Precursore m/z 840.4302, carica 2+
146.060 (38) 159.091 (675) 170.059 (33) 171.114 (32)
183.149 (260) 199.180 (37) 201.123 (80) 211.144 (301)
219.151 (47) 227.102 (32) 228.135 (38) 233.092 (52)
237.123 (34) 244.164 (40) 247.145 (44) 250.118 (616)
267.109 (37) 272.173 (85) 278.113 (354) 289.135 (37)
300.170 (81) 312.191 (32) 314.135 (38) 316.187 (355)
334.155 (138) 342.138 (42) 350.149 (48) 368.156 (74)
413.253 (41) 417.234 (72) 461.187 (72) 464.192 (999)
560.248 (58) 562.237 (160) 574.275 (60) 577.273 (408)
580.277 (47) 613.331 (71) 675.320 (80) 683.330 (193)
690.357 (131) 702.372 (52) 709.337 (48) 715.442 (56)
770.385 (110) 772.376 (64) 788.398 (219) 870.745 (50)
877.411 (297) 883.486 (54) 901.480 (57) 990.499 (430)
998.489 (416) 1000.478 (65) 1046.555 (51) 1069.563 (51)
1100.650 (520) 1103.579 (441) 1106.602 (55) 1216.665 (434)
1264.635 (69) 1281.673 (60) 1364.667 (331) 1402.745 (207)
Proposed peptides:
  NYWLLIGHHETPLS: very high
Elemental formula: C79H114N20O21 | Intensity explained: 70% | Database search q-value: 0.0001 | Taxon: Homo sapiens | Observed mass: 1678.846 Da | Cleavage: one end was not made by the enzyme | Residues the ladder does not order: N1-Y2, G7-H8, H9-E10, P12-S14
Peak annotations:
146.060 (38) [none] 159.091 (675) [imm(W)] 170.059 (33) [none] 171.114 (32) [internal IG]
183.149 (260) [internal PL-CO] 199.180 (37) [none] 201.123 (80) [y2-H2O] 211.144 (301) [internal PL]
219.151 (47) [none] 227.102 (32) [none] 228.135 (38) [none] 233.092 (52) [none]
237.123 (34) [none] 244.164 (40) [none] 247.145 (44) [none] 250.118 (616) [a2]
267.109 (37) [internal HE] 272.173 (85) [internal WL-CO] 278.113 (354) [b2] 289.135 (37) [none]
300.170 (81) [internal WL] 312.191 (32) [internal TPL] 314.135 (38) [none] 316.187 (355) [y3]
334.155 (138) [none] 342.138 (42) [none] 350.149 (48) [internal YW] 368.156 (74) [internal HET]
413.253 (41) [internal WLL] 417.234 (72) [y4] 461.187 (72) [internal GHHE] 464.192 (999) [b3]
560.248 (58) [b4-NH3] 562.237 (160) [none] 574.275 (60) [none] 577.273 (408) [b4]
580.277 (47) [none] 613.331 (71) [none] 675.320 (80) [none] 683.330 (193) [y6]
690.357 (131) [b5] 702.372 (52) [none] 709.337 (48) [none] 715.442 (56) [none]
770.385 (110) [none] 772.376 (64) [none] 788.398 (219) [none] 870.745 (50) [none]
877.411 (297) [y8] 883.486 (54) [none] 901.480 (57) [none] 990.499 (430) [y9]
998.489 (416) [none] 1000.478 (65) [none] 1046.555 (51) [none] 1069.563 (51) [none]
1100.650 (520) [none] 1103.579 (441) [y10] 1106.602 (55) [none] 1216.665 (434) [y11]
1264.635 (69) [none] 1281.673 (60) [none] 1364.667 (331) [b11] 1402.745 (207) [y12]

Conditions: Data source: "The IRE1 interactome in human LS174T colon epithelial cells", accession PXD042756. Biological source: Homo sapiens. Experimental condition: strain: LS174T; material: colon epithelial cell line. Digest: trypsin. Instrument | Q Exactive. Fragment m/z values are singly charged equivalents where a charge could be assigned, and as recorded otherwise.